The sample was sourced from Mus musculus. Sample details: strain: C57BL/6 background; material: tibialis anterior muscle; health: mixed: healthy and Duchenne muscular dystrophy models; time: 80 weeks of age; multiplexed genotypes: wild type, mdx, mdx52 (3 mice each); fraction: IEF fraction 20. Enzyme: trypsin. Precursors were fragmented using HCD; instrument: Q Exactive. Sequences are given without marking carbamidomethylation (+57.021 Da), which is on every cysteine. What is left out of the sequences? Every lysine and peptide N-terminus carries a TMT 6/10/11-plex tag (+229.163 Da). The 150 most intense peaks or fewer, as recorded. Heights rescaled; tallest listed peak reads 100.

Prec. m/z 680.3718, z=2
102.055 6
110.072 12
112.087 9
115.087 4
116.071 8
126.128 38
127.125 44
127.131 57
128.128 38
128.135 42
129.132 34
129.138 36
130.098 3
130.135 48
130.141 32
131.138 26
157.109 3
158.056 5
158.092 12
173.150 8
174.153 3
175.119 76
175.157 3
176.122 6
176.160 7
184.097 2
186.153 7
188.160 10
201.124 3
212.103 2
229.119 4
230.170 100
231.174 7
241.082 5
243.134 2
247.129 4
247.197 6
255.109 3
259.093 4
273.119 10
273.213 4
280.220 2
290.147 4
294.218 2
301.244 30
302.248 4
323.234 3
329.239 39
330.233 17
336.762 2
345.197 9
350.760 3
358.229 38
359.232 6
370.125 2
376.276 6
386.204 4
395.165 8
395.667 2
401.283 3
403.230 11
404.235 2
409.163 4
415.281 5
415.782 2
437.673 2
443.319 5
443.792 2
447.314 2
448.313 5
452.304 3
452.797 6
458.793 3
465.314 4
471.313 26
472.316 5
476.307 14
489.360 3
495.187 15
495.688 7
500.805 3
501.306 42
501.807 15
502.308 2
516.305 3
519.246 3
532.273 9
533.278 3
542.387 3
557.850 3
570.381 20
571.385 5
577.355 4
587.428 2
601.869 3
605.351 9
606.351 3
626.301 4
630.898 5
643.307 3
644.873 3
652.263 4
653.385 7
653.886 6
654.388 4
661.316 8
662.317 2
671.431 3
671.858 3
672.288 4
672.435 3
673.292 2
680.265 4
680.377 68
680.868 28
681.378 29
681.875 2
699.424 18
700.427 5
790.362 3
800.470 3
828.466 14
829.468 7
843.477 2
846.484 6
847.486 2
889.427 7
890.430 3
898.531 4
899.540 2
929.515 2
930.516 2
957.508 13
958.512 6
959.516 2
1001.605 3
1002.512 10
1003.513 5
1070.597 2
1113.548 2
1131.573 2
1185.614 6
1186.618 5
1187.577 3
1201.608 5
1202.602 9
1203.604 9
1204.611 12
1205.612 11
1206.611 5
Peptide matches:
- QLVEEELDR	confident, 99%
Calculated monoisotopic mass: 1358.7244 Da
Matched intensity: 59%
Bond coverage: 8 of 8
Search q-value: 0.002
Precursor neutral mass: 1358.729 Da
Residues the ladder does not order: none
Labelled peaks:
E immonium 102.06
R-NH3 immonium 112.09
reporter 126.13
reporter 127.13
reporter 127.13
reporter 128.13
reporter 128.14
reporter 129.13
reporter 129.14
reporter 130.14
reporter 130.14
reporter 131.14
y1-H2O 157.11
y1-NH3 158.09
y1 175.12
y1 13C 176.12
cleaved tag 230.17
cleaved tag 13C 231.17
y2-NH3 273.12
y2 290.15
a1 330.23
b1 358.23
b1 13C 359.23
y3-NH3 386.20
y3 403.23
y3 13C 404.24
a2 443.32
b2 471.31
b2 13C 472.32
y4 532.27
y4 13C 533.28
a3 542.39
b3 570.38
b3 13C 571.39
y5-H2O 643.31
y5 661.32
y5 13C 662.32
a4 671.43
p-NH3++ 671.86
a4 13C 672.44
b4 699.42
b4 13C 700.43
y6 790.36
a5 800.47
b5 828.47
b5 13C 829.47
y7 889.43
y7 13C 890.43
a6 929.52
a6 13C 930.52
b6 957.51
b6 13C 958.51
b6 13C2 959.52
y8 1002.51
y8 13C 1003.51
b7 1070.60
b8 1185.61
b8 13C 1186.62